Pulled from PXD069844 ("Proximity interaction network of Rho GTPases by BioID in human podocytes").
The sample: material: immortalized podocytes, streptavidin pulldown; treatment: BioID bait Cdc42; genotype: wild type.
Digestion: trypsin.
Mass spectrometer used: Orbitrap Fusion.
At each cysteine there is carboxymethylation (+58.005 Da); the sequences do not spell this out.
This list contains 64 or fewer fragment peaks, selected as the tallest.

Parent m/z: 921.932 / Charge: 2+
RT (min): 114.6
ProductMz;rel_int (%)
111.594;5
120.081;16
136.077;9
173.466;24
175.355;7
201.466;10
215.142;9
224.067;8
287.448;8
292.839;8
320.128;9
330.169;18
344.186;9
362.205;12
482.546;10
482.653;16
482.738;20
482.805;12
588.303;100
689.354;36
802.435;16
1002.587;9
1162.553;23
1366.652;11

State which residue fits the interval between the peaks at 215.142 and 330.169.
The gap is 115.027, which matches aspartate (D), residue mass 115.027.

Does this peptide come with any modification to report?
No modification to report.

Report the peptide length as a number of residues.
Peptide length = 16 residues.

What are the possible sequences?
LTDFGFCAQITPEQSK (high)

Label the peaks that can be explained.
588.303: y5
689.354: y6
1162.553: y10
330.169: b3
802.435: y7
120.081: immonium F
362.205: y3
1366.652: y12
320.128: DFG internal
215.142: b2

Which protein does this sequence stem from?
Serine/threonine-protein kinase PAK 1 (PAK1, Q13153), residues 405 to 420 (not unique: other genes encoding it, 2).

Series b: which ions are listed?
b2 and b3.

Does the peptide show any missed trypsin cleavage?
It has none.

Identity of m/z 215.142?
The ion at m/z 215.142 is b2, corresponding to the first 2 residues (LT), charge 1+.